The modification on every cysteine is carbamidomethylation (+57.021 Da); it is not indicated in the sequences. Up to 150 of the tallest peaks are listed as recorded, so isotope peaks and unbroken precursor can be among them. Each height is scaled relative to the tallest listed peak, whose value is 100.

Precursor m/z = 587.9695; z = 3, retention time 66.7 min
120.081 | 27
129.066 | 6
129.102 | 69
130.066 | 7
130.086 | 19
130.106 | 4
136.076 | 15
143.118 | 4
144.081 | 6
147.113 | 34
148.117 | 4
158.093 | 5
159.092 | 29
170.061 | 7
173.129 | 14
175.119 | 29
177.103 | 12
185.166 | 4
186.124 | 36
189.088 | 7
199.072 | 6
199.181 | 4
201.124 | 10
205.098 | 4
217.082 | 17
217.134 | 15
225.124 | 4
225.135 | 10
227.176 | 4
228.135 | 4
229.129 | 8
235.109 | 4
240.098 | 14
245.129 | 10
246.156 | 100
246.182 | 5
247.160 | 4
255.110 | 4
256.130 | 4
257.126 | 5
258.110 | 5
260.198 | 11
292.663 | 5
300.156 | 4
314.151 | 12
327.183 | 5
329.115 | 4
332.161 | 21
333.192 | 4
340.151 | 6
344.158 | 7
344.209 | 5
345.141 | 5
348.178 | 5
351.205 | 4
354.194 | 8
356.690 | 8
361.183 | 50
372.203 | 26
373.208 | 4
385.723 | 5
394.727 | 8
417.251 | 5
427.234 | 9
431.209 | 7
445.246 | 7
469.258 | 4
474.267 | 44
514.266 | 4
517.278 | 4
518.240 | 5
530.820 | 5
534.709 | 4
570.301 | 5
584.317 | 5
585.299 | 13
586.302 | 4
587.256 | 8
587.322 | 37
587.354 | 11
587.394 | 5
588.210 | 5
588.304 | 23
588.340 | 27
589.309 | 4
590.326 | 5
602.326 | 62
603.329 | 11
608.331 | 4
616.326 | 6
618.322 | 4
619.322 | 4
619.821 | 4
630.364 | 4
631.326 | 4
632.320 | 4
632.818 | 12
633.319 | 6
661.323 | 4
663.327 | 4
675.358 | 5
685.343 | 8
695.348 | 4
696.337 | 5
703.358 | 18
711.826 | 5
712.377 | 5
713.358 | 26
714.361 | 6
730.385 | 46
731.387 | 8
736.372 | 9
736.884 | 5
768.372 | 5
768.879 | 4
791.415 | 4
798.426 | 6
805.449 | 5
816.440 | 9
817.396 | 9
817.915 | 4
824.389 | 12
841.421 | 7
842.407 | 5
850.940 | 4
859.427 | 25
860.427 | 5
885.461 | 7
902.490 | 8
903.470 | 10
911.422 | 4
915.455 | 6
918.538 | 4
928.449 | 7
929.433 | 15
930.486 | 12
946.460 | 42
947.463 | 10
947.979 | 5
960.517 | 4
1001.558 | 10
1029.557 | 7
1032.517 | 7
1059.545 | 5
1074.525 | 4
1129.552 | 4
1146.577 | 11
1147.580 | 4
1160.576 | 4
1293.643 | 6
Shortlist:
1) GKWPFSLSEQQLDAR	0.99
Molecular formula: C79H120N22O24
Calculated mass: 1760.8846 Da
Mass error: +1.2 ppm
Matched intensity: 61%
Bond coverage: 13 of 14
Protein match: Sorting nexin-27 (SNX27, Q96L92)
Location: 221-235
Order taken from the database: G1-K2
Assignments: 120.081 = Imm-F | 158.093 = y1-NH3 | 159.092 = Imm-W | 173.129 = int. SL-CO | 175.119 = y1 | 186.124 = b2 | 189.088 = int. SE-CO | 199.072 = int. SE-H2O | 201.124 = int. SL | 217.082 = int. SE | 217.134 = int. PF-CO | 229.129 = y2-NH3 | 235.109 = int. FS | 240.098 = int. EQ-H2O | 245.129 = int. PF | 246.156 = y2 | 247.160 = y2 isotope | 257.126 = int. QQ | 258.110 = int. EQ | 292.663 = y5-H2O(2+) | 300.156 = b5-NH3(2+) | 314.151 = int. PFS-H2O | 332.161 = int. PFS | 344.158 = y3-NH3 | 344.209 = a3 | 345.141 = int. SEQ | 354.194 = b3-H2O | 356.690 = y6-H2O(2+) | 361.183 = y3 | 372.203 = b3 | 373.208 = b3 isotope | 431.209 = int. WPF | 445.246 = int. PFSL | 469.258 = b4 | 474.267 = y4 | 518.240 = int. WPFS | 584.317 = y5-H2O | 585.299 = y5-NH3 | 586.302 = y5-NH3 isotope | 602.326 = y5 | 603.329 = y5 isotope | 616.326 = b5 | 661.323 = int. PFSLSE | 675.358 = a6 | 685.343 = b6-H2O | 703.358 = b6 | 712.377 = y6-H2O | 713.358 = y6-NH3 | 714.361 = y6-NH3 isotope | 730.385 = y6 | 731.387 = y6 isotope | 798.426 = b7-H2O | 816.440 = b7 | 841.421 = y7-H2O | 842.407 = y7-NH3 | 859.427 = y7 | 860.427 = y7 isotope | 885.461 = b8-H2O | 903.470 = b8 | 928.449 = y8-H2O | 929.433 = y8-NH3 | 946.460 = y8 | 947.463 = y8 isotope | 1032.517 = b9 | 1059.545 = y9 | 1129.552 = y10-NH3 | 1146.577 = y10 | 1147.580 = y10 isotope | 1160.576 = b10 | 1293.643 = y11

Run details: organism=Homo sapiens. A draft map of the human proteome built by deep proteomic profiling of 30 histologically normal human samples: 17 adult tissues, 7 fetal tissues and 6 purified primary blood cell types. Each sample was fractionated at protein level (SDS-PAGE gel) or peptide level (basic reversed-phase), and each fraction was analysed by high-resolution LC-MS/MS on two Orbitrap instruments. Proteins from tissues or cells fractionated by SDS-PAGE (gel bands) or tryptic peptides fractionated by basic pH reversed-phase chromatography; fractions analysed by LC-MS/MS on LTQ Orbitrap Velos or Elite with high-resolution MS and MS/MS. The sample: clinical group: histologically normal; time: fetal; material: gut; extract: basic reversed-phase peptide fractionation; method: basic reversed-phase fractionation, LTQ Orbitrap Elite; fraction: 14. How were the ions fragmented? By HCD.